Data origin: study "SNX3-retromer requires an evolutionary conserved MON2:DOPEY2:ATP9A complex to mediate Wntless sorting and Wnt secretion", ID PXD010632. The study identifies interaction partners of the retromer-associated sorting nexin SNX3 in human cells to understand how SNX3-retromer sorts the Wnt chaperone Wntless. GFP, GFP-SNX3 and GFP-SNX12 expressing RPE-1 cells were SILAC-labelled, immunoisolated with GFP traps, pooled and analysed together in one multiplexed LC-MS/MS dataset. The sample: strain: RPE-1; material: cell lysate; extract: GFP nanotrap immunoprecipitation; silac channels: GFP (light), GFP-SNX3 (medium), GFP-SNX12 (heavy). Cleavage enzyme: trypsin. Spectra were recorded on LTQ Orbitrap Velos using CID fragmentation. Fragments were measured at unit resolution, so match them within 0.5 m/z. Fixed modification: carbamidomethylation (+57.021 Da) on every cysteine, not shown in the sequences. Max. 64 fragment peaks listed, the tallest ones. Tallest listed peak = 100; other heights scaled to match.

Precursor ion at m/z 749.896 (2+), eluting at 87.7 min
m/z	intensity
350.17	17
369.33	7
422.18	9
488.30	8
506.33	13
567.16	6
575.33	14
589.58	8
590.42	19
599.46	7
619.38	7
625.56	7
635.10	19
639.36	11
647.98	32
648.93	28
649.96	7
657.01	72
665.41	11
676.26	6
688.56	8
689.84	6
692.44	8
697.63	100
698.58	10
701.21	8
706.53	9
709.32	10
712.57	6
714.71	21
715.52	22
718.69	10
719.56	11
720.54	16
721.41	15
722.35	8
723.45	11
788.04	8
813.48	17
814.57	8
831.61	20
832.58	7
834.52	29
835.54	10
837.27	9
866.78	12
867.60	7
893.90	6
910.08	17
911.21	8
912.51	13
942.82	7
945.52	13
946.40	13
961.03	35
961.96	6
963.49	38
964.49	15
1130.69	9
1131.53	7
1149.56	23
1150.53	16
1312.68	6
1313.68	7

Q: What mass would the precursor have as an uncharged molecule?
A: 1497.777 Da [(m/z − 1.00728) × 2].

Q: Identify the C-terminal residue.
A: Lysine (K).

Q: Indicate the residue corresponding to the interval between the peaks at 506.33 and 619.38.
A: The gap amounts to 113.05; the matching residue is leucine or isoleucine (L/I) at residue mass 113.08.

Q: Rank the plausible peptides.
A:
1) SVYWENTLHTLK(+8): very strong

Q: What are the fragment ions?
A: 369.33: y3; 506.33: y4; 619.38: y5; 720.54: y6; 834.52: y7; 963.49: y8; 1149.56: y9; 575.33: y9²⁺; 1312.68: y10; 657.01: y10²⁺; 706.53: y11²⁺; 350.17: b3; 665.41: b5; 488.30: y4-H2O; 945.52: y8-H2O; 647.98: y10-H2O²⁺; 697.63: y11-H2O²⁺; 835.54: y7 13C; 964.49: y8 13C; 1150.53: y9 13C; 1313.68: y10 13C